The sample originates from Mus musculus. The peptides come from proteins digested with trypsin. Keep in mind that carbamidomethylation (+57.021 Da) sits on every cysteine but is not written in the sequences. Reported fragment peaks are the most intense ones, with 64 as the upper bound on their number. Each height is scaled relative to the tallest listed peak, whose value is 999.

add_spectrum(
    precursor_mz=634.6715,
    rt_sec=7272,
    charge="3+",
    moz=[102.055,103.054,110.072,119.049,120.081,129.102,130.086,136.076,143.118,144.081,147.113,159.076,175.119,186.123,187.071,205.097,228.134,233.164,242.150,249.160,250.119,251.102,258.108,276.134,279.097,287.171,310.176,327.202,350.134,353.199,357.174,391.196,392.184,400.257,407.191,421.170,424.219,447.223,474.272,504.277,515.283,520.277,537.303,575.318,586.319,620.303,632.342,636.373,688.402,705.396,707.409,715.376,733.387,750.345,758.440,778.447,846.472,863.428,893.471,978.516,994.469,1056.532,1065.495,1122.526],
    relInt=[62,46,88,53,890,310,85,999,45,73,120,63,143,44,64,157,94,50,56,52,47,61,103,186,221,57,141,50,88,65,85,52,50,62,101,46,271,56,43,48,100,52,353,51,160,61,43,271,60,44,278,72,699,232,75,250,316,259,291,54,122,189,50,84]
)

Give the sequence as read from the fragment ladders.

Given a precursor m/z of 634.6715 and a charge of 3+, the neutral mass equals 1900.993 Da.

The y-ion series, read from the C-terminus, with a start of 19.018 (water plus a proton):
y1 147.113: +128.095 = K
y2 310.176: +163.063 = Y
y3 424.219: +114.043 = N
y4 537.303: +113.084 = L/I
y5 636.373: +99.070 = V
y6 707.409: +71.036 = A
y7 778.447: +71.038 = A
y8 893.471: +115.024 = D
y9 1056.532: +163.061 = Y
Last y ion to MH+: 845.47 = a gap, left open

From a start of one proton (1.007), the b ions read from the N-terminal end:
b2 159.076: +158.069 = a gap that could be A + S, or G + T
b3 287.171: +128.095 = K
b4 400.257: +113.086 = L/I
b5 515.283: +115.026 = D
b6 586.319: +71.036 = A
b7 733.387: +147.068 = F
b8 846.472: +113.085 = L/I

Partial sequence: {158.069}KLDAFLYDAAVLNYK. L = Leu or Ile.

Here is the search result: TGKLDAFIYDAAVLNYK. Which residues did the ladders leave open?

TG weighs 158.069, for the gap of 158.069.
Whole peptide: calculated 1900.993 Da, measured 1900.993.

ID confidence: 99%
Labelled peaks: imm(F) 120.081, y1-H2O 129.102, y1-NH3 130.086, imm(Y) 136.076, y1 147.113, b2 159.076, internal GK 186.123, internal DA 187.071, internal LN 228.134, internal AAV 242.150, internal YD-CO 251.102, internal DAA 258.108, internal YD 279.097, b3 287.171, y2 310.176, internal VLN 327.202, internal YDA 350.134, internal DAAV 357.174, internal IYD 392.184, b4 400.257, y3-NH3 407.191, internal YDAA 421.170, y3 424.219, internal LDAF 447.223, b5 515.283, y4-NH3 520.277, y4 537.303, b6 586.319, y5 636.373, a7 705.396, y6 707.409, b7-H2O 715.376, b7 733.387, y7 778.447, b8 846.472, y8 893.471, y9 1056.532
Probably co-isolated: FGAMLDMLTDR, 2+, precursor 635.30. Ions: y1 175.119, b2 205.097, b3 276.134, y3 391.196, y4 504.277, y6 750.345, y7 863.428, y8 994.469, y10 1122.526